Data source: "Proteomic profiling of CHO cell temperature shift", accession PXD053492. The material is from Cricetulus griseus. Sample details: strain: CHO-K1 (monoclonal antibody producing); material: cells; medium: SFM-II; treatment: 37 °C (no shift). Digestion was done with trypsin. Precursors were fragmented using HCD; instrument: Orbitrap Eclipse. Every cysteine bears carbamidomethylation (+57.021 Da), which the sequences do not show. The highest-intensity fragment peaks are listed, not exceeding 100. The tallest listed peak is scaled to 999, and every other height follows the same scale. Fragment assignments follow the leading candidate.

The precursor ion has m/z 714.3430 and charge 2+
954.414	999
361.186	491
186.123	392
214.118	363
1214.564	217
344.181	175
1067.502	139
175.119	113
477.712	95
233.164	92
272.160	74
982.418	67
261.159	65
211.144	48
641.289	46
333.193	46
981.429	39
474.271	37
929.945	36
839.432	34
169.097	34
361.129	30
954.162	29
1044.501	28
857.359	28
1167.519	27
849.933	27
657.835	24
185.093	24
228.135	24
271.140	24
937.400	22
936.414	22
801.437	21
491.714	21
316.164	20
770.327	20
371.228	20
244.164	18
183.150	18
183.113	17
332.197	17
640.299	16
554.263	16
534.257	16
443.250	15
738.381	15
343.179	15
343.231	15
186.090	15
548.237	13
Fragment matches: 175.119 [y1], 554.263 [y4], 641.289 [y5], 770.327 [y6], 857.359 [y7], 954.414 [y8], 477.712 [y8 2+], 1067.502 [y9], 534.257 [y9 2+], 1214.564 [y10], 214.118 [b2], 361.186 [b3], 474.271 [b4], 936.414 [y8-H2O], 343.179 [b3-H2O], 186.123 [a2], 333.193 [a3], 183.150 [IP-CO internal], 185.093 [PS internal], 211.144 [IP internal], 233.164 [FI-CO internal], 261.159 [FI internal]
First choice: NVFIPSESTYDR
Probability correct: 0.99
Modified residues: none
Formula: C63H94N16O22
Monoisotopic mass: 1426.6729 Da
Backbone bonds with an ion: 8 of 11
Observed mass: 1426.671 Da
Order not shown by the fragments: N1-V2, T9-D11